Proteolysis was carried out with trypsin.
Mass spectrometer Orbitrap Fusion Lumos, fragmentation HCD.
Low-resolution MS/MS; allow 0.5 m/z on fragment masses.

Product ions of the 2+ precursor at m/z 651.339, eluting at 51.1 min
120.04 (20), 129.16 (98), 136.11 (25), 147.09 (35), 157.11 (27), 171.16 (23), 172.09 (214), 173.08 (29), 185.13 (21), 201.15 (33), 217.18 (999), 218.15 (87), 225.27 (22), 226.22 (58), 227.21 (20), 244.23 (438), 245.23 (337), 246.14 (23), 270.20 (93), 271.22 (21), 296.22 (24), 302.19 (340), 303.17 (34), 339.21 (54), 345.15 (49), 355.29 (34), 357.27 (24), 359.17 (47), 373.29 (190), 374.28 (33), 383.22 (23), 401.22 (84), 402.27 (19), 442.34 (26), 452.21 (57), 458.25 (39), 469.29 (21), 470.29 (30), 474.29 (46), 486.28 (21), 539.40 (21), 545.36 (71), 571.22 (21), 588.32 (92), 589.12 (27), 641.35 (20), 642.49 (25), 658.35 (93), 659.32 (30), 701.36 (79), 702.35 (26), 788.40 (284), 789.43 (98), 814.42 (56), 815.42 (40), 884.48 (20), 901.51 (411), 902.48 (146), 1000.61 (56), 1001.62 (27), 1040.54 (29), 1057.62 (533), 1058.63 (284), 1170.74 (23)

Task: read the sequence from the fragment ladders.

Since the precursor at m/z 651.339 has charge 2+, its neutral mass is 1300.663 Da.

y ladder (C-terminus first), start = water + proton (19.018):
y1 147.09: +128.07 = K/Q
y2 244.23: +97.14 = P
y3 359.17: +114.94 = D
y4 474.29: +115.12 = D
y5 588.32: +114.03 = N
y6 701.36: +113.04 = L/I
y7 788.40: +87.04 = S
y8 901.51: +113.11 = L/I
y9 1000.61: +99.10 = V
y10 1057.62: +57.01 = G
y11 1170.74: +113.12 = L/I
Interval from the last y ion to the full peptide (MH+): 130.93 = M

b ions: N-terminus first, starting mass one proton (1.007):
b? 302.19: +301.18 = a gap that may be D + W (this step gives no order)
b? 401.22: +99.03 = V

The peptide that matches is MIGVLSINDDPK, with a calculated mass of 1300.670 Da. Telling L from I or K from Q takes more than these masses.

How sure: 0.90
Peak annotations: 129.16 [y1-H2O] | 147.09 [y1] | 217.18 [a2] | 226.22 [y2-H2O] | 244.23 [y2] | 302.19 [b3] | 359.17 [y3] | 373.29 [a4] | 383.22 [b4-H2O] | 401.22 [b4] | 402.27 [b4+i] | 474.29 [y4] | 486.28 [a5] | 571.22 [y5-NH3] | 588.32 [y5] | 589.12 [y5+i] | 642.49 [prec-H2O^2] | 701.36 [y6] | 702.35 [y6+i] | 788.40 [y7] | 789.43 [y7+i] | 884.48 [y8-NH3] | 901.51 [y8] | 902.48 [y8+i] | 1000.61 [y9] | 1001.62 [y9+i] | 1057.62 [y10] | 1170.74 [y11]